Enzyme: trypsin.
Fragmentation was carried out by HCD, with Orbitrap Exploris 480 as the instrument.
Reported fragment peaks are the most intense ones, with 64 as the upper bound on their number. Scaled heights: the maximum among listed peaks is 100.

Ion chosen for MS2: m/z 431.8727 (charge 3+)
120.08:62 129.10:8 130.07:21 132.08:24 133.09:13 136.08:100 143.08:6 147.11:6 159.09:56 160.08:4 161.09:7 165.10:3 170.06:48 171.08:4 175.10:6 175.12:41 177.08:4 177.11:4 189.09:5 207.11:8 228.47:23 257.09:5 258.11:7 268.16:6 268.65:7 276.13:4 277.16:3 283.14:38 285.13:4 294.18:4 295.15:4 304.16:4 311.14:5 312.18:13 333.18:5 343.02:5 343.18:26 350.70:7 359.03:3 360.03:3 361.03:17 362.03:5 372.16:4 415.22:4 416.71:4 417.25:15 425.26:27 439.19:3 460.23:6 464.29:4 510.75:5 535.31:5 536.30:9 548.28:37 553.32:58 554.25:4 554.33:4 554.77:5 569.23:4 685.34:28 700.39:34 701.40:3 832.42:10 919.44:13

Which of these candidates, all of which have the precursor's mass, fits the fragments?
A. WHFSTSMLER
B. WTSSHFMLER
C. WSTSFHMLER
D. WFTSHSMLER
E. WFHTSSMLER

The answer is C. Ion matches (b and y): 5 for A, 9 for B, 12 for C, 5 for D and 5 for E.

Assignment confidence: confident
Annotated peaks: 120.08 [imm(F)]; 159.09 [imm(W)]; 175.12 [y1+]; 304.16 [y2+]; 343.18 [y5++]; 372.16 [internal SFH]; 416.71 [y6++]; 417.25 [y3+]; 439.19 [b7++]; 460.23 [y7++]; 510.75 [y8++]; 548.28 [y4+]; 685.34 [y5+]; 832.42 [y6+]; 919.44 [y7+]